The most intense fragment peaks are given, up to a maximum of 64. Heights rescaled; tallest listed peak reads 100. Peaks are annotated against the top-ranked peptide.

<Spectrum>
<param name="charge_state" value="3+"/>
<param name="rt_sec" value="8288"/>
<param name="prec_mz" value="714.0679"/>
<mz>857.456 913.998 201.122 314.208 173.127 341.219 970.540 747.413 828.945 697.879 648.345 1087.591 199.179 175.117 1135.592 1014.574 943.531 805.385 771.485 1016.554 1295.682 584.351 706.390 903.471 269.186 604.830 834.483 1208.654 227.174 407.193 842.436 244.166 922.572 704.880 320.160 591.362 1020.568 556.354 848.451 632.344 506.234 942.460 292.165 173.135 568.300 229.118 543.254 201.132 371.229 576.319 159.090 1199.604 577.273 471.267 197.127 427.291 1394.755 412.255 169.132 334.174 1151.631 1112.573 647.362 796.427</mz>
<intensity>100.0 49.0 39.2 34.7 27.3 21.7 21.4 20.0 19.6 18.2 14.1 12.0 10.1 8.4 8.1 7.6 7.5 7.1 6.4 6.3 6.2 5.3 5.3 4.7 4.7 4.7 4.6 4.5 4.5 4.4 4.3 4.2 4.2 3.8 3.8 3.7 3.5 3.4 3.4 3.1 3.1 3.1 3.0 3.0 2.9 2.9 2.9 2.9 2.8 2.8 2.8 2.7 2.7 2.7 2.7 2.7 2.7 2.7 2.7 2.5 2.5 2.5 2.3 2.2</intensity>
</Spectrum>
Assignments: y1 175.117; y6 771.485; y8 943.531; y9 1014.574; y10 1151.631; y10++ 576.319; y11 1208.654; y11++ 604.830; y12 1295.682; y12++ 648.345; y13 1394.755; y13++ 697.879; y14++ 747.413; y15++ 828.945; y16++ 857.456; y17++ 913.998; y18++ 970.540; y18+++ 647.362; b2 201.122; b3 314.208; b4 427.291; y16-H2O++ 848.451; a2 173.127; int LL-CO 199.179; int LL 227.174; int GYV 320.160; int IGY 334.174; int QVL 341.219
Suggested sequence: SLLIGYVVSGHAGDKQQVLR, 99%
Mass error: +0.9 ppm
Bonds covered: 13 of 19
Source protein: Golgi microtubule-associated protein, isoform D (Gmap, A0A4D6K5M0)
Position in protein: 1224-1243
Neutral mass: 2139.182 Da
Stretches of unproven order: S1-L2, G13-D14, K15-L19

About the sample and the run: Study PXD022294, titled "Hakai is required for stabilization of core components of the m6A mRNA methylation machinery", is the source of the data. The sample was prepared from Drosophila melanogaster. Experimental condition: strain: S2R+; material: cells; genotype: control knockdown (lacZ dsRNA). The proteins were cleaved with trypsin. Spectra from Q Exactive Plus, fragmentation method HCD.